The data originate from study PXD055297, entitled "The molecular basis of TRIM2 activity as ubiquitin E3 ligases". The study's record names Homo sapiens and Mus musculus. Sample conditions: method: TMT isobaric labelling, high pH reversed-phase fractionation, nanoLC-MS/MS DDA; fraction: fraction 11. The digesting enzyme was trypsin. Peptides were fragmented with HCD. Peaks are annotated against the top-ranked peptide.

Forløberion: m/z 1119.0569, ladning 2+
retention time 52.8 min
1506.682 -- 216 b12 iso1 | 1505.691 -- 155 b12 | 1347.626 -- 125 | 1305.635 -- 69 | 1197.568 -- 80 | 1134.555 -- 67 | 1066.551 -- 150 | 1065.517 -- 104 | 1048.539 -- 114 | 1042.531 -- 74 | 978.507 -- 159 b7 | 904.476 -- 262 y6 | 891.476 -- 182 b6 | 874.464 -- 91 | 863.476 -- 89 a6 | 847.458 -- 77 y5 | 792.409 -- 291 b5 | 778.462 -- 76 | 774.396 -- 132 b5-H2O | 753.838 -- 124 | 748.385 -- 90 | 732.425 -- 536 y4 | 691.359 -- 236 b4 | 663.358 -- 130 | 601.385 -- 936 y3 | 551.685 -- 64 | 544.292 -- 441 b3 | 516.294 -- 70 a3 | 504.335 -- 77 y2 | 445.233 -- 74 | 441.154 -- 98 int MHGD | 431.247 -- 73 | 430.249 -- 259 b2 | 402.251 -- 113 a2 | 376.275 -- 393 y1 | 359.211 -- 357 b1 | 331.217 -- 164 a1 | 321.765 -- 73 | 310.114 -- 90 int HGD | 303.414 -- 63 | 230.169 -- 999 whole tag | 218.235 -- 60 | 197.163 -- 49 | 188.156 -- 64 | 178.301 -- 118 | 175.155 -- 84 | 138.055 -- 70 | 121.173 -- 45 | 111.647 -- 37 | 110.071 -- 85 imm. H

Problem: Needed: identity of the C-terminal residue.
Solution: It is lysine (K).

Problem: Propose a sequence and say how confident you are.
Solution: (+229.16)-EANFTVSSMHGDMPQK(+229.16), 0.99

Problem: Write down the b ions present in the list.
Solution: b1, b2, b3, b4, b5, b6, b7 and b12.

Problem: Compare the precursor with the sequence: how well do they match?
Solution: The mass error is -1.3 ppm, as the calculated m/z is 1119.0584.

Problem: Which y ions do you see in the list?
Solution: y1, y2, y3, y4, y5 and y6.

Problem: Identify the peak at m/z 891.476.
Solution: mz=891.476; ion=b6; description=the first 6 residues (EANFTV), charge 1+